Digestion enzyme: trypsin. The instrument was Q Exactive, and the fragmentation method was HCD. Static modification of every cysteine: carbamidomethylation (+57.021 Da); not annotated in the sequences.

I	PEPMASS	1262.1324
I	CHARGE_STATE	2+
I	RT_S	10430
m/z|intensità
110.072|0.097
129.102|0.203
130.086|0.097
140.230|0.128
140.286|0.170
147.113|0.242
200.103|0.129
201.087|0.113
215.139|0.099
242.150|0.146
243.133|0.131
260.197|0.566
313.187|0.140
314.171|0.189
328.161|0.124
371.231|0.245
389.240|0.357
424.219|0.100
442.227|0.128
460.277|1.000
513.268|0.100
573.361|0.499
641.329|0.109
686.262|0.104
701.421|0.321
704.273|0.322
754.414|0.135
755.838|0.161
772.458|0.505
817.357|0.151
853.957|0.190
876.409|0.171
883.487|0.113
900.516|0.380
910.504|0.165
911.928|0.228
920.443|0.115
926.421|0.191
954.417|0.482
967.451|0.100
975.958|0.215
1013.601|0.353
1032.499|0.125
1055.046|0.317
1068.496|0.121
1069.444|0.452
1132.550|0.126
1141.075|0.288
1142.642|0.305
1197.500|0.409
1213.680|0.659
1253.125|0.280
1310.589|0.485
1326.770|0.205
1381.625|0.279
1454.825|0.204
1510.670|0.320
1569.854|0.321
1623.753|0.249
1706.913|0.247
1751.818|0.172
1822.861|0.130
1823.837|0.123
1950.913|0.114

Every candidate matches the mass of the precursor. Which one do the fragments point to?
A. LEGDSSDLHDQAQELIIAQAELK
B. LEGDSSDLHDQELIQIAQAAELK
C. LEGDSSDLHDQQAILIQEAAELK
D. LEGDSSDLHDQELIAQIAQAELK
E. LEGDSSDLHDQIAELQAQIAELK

Best fit: E

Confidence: 99%
Marked peaks:
110.072 → Imm-H
129.102 → y1-H2O
130.086 → y1-NH3
147.113 → y1
200.103 → int. QA
201.087 → int. AE
215.139 → a2
242.150 → int. QI
243.133 → b2
260.197 → y2
313.187 → int. QIA
314.171 → int. IAE
328.161 → int. QAQ
371.231 → y3-H2O
389.240 → y3
442.227 → int. QIAE
460.277 → y4
573.361 → y5
686.262 → b7-H2O
701.421 → y6
704.273 → b7
755.838 → b14^2
772.458 → y7
817.357 → b8
853.957 → y15^2
876.409 → b16^2
883.487 → y8-NH3
900.516 → y8
910.504 → y16^2
911.928 → b17^2
926.421 → a9
954.417 → b9
967.451 → b18-NH3^2
975.958 → b18^2
1013.601 → y9
1032.499 → b19^2
1055.046 → y19^2
1069.444 → b10
1132.550 → b21^2
1141.075 → y21^2
1142.642 → y10
1197.500 → b11
1213.680 → y11
1253.125 → precursor-H2O^2
1310.589 → b12
1326.770 → y12
1381.625 → b13
1454.825 → y13
1510.670 → b14
1569.854 → y14
1623.753 → b15
1706.913 → y15
1751.818 → b16
1822.861 → b17
1950.913 → b18